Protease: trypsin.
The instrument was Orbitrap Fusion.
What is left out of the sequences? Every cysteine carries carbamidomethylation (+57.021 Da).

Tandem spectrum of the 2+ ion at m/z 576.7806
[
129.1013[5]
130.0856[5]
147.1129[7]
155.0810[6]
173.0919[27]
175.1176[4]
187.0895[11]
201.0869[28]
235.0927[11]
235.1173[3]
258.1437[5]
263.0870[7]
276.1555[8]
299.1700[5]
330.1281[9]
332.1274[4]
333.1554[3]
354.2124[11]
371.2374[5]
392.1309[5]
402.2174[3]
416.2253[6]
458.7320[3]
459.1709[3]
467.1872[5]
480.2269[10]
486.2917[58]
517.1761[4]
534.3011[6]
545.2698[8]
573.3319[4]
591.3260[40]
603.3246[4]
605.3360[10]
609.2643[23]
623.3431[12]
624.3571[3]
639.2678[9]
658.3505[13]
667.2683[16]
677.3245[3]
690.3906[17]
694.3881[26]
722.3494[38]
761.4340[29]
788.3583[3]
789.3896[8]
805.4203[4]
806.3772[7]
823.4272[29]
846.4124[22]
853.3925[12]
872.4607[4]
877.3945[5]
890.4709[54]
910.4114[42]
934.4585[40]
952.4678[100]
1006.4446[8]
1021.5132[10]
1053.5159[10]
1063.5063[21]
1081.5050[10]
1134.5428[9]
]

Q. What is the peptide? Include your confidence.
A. AEEEAHPIEK (secure, 99%)

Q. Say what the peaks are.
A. 129.1013: y1-H2O+, 130.0856: y1-NH3+, 147.1129: y1+, 173.0919: a2+, 201.0869: b2+, 235.1173: internal HP, 258.1437: y2-H2O+, 276.1555: y2+, 330.1281: b3+, 459.1709: b4+, 467.1872: internal EEAH, 486.2917: y4+, 605.3360: y5-H2O+, 623.3431: y5+, 639.2678: a6+, 667.2683: b6+, 694.3881: y6+, 805.4203: y7-H2O+, 823.4272: y7+, 877.3945: b8+, 934.4585: y8-H2O+, 952.4678: y8+, 1006.4446: b9+, 1063.5063: y9-H2O+, 1081.5050: y9+